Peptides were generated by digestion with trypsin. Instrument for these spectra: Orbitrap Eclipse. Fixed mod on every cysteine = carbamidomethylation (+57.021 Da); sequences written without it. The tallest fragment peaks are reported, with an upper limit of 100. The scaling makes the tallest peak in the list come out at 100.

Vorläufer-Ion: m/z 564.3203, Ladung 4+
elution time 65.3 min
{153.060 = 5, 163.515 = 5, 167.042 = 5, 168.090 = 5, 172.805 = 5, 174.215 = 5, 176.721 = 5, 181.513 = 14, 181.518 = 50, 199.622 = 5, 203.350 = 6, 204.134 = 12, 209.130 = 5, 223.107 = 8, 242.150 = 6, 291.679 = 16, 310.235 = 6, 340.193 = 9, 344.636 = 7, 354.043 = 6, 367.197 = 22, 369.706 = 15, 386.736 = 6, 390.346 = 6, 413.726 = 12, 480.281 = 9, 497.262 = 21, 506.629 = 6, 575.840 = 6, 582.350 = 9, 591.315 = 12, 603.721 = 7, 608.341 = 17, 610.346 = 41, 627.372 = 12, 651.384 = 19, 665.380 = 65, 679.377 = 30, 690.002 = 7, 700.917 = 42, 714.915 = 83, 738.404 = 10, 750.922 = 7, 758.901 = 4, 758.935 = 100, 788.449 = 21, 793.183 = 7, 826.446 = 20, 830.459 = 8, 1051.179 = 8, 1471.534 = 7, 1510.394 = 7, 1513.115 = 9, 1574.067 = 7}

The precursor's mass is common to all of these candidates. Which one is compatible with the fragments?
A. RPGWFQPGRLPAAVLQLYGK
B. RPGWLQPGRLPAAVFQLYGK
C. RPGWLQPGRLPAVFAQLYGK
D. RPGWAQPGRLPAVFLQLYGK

Candidate C: RPGWLQPGRLPAVFAQLYGK. Count of matched b and y ions: 5 for A, 10 for B, 16 for C and 5 for D.

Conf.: secure, 99%
Annotation:
* 204.13 = y2
* 367.20 = y3
* 480.28 = y4
* 608.34 = y5
* 679.38 = y6
* 340.19 = y6 2+
* 826.45 = y7
* 413.73 = y7 2+
* 758.94 = y14 2+
* 497.26 = b4
* 610.35 = b5
* 738.40 = b6
* 369.71 = b6 2+
* 665.38 = b12 2+
* 714.92 = b13 2+
* 788.45 = b14 2+
* 591.32 = y5-NH3
* 582.35 = a5
* 242.15 = internal LQ